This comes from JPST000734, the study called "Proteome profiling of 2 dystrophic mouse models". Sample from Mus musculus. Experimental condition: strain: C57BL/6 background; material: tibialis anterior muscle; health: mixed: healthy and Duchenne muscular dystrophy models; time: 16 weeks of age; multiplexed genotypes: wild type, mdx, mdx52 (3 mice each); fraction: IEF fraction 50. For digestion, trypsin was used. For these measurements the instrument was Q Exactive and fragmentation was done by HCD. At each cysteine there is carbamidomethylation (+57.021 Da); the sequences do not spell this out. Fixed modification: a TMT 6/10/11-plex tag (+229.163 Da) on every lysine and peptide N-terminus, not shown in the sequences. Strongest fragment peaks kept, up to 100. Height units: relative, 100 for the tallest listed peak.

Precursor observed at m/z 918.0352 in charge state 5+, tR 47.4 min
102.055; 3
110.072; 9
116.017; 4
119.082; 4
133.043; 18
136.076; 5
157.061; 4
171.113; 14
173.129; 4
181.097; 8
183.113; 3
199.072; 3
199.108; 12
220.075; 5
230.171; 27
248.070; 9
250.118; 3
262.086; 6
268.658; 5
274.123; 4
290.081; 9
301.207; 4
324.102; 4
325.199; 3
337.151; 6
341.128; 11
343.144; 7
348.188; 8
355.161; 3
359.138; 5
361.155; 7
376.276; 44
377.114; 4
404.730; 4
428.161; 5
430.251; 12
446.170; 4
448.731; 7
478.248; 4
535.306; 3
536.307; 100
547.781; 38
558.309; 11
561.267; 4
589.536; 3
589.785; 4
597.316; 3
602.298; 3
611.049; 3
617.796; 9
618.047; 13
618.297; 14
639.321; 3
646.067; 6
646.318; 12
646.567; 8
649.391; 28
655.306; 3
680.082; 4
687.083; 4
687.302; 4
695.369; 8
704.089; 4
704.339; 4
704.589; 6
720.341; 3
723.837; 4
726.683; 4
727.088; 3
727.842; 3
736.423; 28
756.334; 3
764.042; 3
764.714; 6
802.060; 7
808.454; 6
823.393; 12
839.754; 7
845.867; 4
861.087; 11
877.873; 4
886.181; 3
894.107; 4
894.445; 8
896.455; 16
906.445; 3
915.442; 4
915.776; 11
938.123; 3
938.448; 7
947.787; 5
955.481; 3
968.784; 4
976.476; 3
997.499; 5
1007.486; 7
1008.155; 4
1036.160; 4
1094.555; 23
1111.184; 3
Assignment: AEQHLM(ox)CEEHEDEKINIYCLSCEVPTCSLCK
Conf.: 99%
Modified residues: oxidation on M6
Chemical formula: C183[13C]12H312N47[15N]3O64S6
Calculated mass: 4585.1334 Da
Precursor error: +1.3 ppm
Explained intensity: 70%
Backbone bonds with an ion: 20 of 30
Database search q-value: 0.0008
Protein: Tripartite motif-containing protein 54 (Trim54, Q9ERP3)
Position in protein: 120-150
Protein's organism: Mus musculus
Neutral mass: 4585.140 Da
Stretches of unproven order: C7-E9, H10-D12, E13-N16, L20-E23
Explained peaks:
  536.307 y(2)
  376.276 y(1)
  547.781 y(7)^2+
  649.391 y(3)
  736.423 y(4)
  230.171 whole tag
  1094.555 y(7)
  133.043 Imm-C(cam)
  896.455 y(5)
  171.113 internal-PT-CO
  430.251 b(2)
  199.108 internal-PT
  823.393 b(16)^3+
  558.309 b(3)
  915.776 b(18)^3+ 13C
  861.087 b(17)^3+
  341.128 internal-PTC-H2O
  110.072 Imm-H
  248.070 internal-SC
  290.081 internal-CE
  695.369 b(4)
  181.097 internal-PT-H2O
  348.188 b(4)^2+
  448.731 y(5)^2+
  361.155 internal-CLS
  343.144 internal-CLS-H2O
  262.086 internal-TC
  808.454 b(5)
  997.499 y(6)
  220.075 internal-SC-CO
  359.138 internal-PTC
  268.658 y(2)^2+
  136.076 Imm-Y
  478.248 b(6)^2+
  274.123 internal-CL
  915.442 b(18)^3+
  877.873 b(12)^2+
  301.207 b(1)
  968.784 b(19)^3+
  404.730 b(5)^2+
  446.170 internal-PTCS
  687.302 b(9)^2+
  377.114 internal-SCE
  324.102 internal-YC
  597.316 y(8)^2+
  955.481 b(6)
  102.055 Imm-E
  325.199 y(3)^2+